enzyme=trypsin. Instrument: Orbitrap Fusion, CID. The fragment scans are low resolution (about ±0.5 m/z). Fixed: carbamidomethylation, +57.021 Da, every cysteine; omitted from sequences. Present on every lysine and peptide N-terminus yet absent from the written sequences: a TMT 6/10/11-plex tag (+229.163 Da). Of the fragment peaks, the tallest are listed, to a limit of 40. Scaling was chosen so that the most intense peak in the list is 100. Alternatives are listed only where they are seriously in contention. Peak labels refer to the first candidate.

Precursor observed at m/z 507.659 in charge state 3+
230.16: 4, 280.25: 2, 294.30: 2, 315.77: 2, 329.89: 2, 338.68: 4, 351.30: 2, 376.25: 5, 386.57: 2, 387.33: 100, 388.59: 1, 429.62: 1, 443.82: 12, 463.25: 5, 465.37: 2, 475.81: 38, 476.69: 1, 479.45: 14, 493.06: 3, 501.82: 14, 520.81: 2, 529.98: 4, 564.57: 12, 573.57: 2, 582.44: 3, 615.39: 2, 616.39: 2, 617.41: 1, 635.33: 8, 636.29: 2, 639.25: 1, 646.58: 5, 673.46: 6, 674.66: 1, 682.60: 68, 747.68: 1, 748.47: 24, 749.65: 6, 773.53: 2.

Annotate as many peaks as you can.
376.25,y1 +K
463.25,y2 +S
635.33,y4 +AT
748.47,y5 +I
294.30,b1(2+) +K
329.89,b2(2+) +A
387.33,b3(2+) +D
443.82,b4(2+) +I
479.45,b5(2+) +A
529.98,b6(2+) +T
564.57,b7-H2O(2+)
501.82,prec-H2O(3+)
636.29,y4+i
749.65,y5+i

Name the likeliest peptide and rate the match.
KADIATSK - secure

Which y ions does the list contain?
y1, y2, y4 and y5.

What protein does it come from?
Wings apart-like protein homolog (WAPL, Q7Z5K2), residues 401 to 408.

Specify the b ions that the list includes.
b1, b2, b3, b4, b5 and b6.

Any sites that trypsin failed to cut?
1 altogether: after K1.